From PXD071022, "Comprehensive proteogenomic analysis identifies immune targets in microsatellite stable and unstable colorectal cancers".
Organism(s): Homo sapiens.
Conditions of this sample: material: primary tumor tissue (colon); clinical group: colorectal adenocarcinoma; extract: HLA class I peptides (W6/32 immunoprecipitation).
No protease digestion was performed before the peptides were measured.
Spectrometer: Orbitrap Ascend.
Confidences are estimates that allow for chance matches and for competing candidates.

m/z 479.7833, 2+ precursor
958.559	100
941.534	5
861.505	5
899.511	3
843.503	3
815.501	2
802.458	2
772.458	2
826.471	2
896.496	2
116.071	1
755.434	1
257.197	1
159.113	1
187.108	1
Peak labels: y1 (116.071), y2 (187.108), y8 (802.458), b7 (772.458), b8 (843.503), b7-NH3 (755.434), b8-NH3 (826.471), a8 (815.501), prec (958.559)
Suggested sequence: RPRPPPAAP
Probability correct: 90%
Mods: none; Calculated mass: 957.5508 Da; Error: +1.3 ppm; Bond coverage: 3 of 8; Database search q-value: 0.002; Observed mass: 957.552 Da